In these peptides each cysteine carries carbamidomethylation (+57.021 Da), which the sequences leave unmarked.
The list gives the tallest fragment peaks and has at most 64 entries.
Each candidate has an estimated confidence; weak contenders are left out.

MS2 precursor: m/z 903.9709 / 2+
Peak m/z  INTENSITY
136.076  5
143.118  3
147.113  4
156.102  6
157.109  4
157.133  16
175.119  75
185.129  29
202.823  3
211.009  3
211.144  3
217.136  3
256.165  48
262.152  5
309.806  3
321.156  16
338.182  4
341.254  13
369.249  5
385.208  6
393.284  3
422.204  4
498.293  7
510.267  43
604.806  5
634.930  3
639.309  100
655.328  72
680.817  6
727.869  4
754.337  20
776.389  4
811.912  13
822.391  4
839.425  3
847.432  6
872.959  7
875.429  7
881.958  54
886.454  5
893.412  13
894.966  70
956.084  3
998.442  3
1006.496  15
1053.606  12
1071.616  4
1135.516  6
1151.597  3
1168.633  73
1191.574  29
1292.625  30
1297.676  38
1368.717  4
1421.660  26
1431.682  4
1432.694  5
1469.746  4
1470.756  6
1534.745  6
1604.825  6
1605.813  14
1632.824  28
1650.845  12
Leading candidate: IAALETGQLRDEATYR - 99%
Calculated mass: 1805.9272 Da; Mass error: +0.0 ppm; Backbone bonds with an ion: 12 of 15; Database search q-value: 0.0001; Protein match: Slr1160 protein (slr1160, P74233); Position in protein: 122-137; Protein's organism: Synechocystis sp.; Order not fixed by the main ion series: G7-R10
Annotation: 639.309 = y_5, 175.119 = y_1, 1168.633 = b_11, 655.328 = y_11^2+, 894.966 = prec-H2O^2+, 256.165 = b_3, 510.267 = y_4, 1297.676 = b_12, 1292.625 = y_11-NH3, 1191.574 = y_10-NH3, 185.129 = b_2, 1632.824 = b_15, 1421.660 = y_12-NH3, 754.337 = y_6, 157.133 = a_2, 321.156 = y_2-NH3, 1006.496 = y_8-NH3, 811.912 = y_14^2+, 341.254 = a_4, 893.412 = y_7-NH3, 1053.606 = b_10, 498.293 = b_5, 1604.825 = a_15, 847.432 = y_15^2+, 385.208 = AALE internal, 1534.745 = y_13-NH3, 604.806 = y_10^2+, 136.076 = Imm-Y, 369.249 = b_4, 338.182 = y_2, 422.204 = y_3-NH3, 776.389 = y_13^2+, 1368.717 = b_13, 157.109 = y_1-H2O

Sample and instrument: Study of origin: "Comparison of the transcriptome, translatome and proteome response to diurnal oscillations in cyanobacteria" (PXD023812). Source species: Synechocystis sp. PCC 6803 substr. GT-I. Recorded for this sample: strain: PCC 6803 substrain GT-I; material: cells; medium: BG-11; setting: turbidostat photobioreactor, artificial day-night light regime, 7% CO2. Cleaved with trypsin. For these measurements the instrument was Q Exactive HF and fragmentation was done by HCD.